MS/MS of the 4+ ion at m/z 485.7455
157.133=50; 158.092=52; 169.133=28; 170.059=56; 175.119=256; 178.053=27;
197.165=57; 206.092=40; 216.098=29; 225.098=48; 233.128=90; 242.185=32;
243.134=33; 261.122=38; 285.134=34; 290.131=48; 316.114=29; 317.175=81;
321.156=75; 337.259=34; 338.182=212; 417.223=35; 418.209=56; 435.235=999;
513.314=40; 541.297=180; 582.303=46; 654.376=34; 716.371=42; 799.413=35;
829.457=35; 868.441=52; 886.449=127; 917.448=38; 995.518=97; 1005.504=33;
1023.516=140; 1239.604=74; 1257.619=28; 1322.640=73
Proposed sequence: KLLEGEESHFSTFPYR [99%]
PTMs: none; Monoisotopic mass: 1938.9476 Da; Mass error: +2.7 ppm; Matched intensity: 77%; Backbone bonds with an ion: 9 of 15; Neutral mass: 1938.953 Da; Order not shown by the fragments: K1-L2, L3-E7, F10-S11
Ions assigned: {"435.235": "y3", "175.119": "y1", "338.182": "y2", "1023.516": "b9", "886.449": "b8", "995.518": "a9", "233.128": "int. PY-CO", "321.156": "y2-NH3", "1239.604": "b11-H2O", "418.209": "y3-NH3", "868.441": "b8-H2O", "158.092": "y1-NH3", "225.098": "int. SH", "582.303": "y4", "917.448": "y7", "261.122": "int. PY", "799.413": "b7", "417.223": "y3-H2O", "285.134": "int. HF", "337.259": "b3-H2O", "243.134": "int. LE", "1005.504": "b9-H2O", "242.185": "b2", "316.114": "int. EGE", "1257.619": "b11", "169.133": "b3-H2O++"}

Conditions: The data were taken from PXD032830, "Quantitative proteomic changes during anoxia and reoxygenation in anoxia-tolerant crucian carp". Conditions of this sample: organism: Carassius carassius. Protease: trypsin. Measured on Q Exactive.